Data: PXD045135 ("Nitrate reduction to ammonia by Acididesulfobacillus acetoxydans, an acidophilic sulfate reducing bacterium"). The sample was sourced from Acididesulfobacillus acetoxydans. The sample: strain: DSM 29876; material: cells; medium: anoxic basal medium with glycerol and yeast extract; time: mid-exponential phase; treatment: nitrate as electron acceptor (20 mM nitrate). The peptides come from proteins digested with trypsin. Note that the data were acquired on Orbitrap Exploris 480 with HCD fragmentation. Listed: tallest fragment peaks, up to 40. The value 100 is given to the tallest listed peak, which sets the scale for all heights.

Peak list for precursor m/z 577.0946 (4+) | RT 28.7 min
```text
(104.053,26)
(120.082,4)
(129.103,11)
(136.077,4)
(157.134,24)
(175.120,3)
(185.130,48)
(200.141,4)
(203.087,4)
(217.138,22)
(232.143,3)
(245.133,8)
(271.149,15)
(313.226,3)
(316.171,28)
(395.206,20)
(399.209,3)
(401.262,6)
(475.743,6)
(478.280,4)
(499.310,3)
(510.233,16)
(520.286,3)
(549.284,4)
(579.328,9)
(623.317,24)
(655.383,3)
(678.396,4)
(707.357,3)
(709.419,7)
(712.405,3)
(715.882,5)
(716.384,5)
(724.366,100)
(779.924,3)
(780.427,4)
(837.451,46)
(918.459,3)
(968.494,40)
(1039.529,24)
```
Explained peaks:
y5 579.328
b14++ 709.419
y6 678.396
b2 200.141
y4 478.280
imm(F) 120.082
y2 232.143
y1 175.120
b3 313.226
Ranking:
  AKIPVIAVDRPAEGPIVTFVGR (confidence 0.90)
PTMs: none
Theoretical neutral mass: 2304.3318 Da
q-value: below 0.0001
From protein: D-ribose-binding protein (DEACI_0955, A0A8S0W7J6)
Location: 127-148
Taxon: Acididesulfobacillus acetoxydans
Order taken from the database: A1-K2, P4-G14, P15-I16, F19-V20
Another precursor seems to contribute: IAMITLDYGR (2+), giving b2 185.130, b3 316.171, y3 395.206, y4 510.233, y5 623.317, y6 724.366, y7 837.451, y8 968.494, y9 1039.529